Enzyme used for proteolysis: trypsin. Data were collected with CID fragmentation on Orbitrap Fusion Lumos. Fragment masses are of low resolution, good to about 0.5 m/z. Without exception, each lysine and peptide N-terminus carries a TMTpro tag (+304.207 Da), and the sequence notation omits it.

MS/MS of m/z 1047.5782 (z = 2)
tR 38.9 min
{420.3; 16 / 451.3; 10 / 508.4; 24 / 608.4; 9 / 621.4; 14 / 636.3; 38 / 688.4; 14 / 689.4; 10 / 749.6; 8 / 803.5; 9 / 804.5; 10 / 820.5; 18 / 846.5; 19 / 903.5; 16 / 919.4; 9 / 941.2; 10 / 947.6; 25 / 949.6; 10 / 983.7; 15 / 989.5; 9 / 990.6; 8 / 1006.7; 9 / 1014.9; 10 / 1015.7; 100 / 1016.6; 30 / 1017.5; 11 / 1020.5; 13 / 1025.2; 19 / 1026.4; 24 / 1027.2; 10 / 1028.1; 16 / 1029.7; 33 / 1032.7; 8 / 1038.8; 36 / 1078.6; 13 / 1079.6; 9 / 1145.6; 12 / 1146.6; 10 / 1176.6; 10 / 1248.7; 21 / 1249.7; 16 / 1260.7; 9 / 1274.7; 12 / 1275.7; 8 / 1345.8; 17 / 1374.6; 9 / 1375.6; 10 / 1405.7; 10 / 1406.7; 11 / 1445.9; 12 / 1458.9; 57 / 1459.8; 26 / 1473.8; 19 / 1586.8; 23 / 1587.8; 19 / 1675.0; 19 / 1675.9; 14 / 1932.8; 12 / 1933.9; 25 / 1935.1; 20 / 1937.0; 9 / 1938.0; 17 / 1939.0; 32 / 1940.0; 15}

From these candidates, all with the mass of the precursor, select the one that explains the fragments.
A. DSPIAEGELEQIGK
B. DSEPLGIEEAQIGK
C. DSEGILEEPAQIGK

Best fit: B

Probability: 0.99
Fragment ions:
ion	m/z
y(11)	1458.9
b(3)	636.3
precursor-H2O²⁺	1038.8
y(11) 13C	1459.8
y(2)	508.4
b(12)	1586.8
y(9)	1248.7
b(11)	1473.8
b(5)	846.5
b(12) 13C	1587.8
y(13)	1675.0
y(5)	820.5
b(10)	1345.8
b(6)	903.5
b(1)	420.3
y(9) 13C	1249.7
y(3)	621.4
y(13) 13C	1675.9
y(7)	1078.6
b(9)	1274.7
b(8)	1145.6
y(6)	949.6
b(8) 13C	1146.6
y(1)	451.3
y(5)-NH3	803.5
y(7) 13C	1079.6
a(3)	608.4
b(9) 13C	1275.7
y(4)	749.6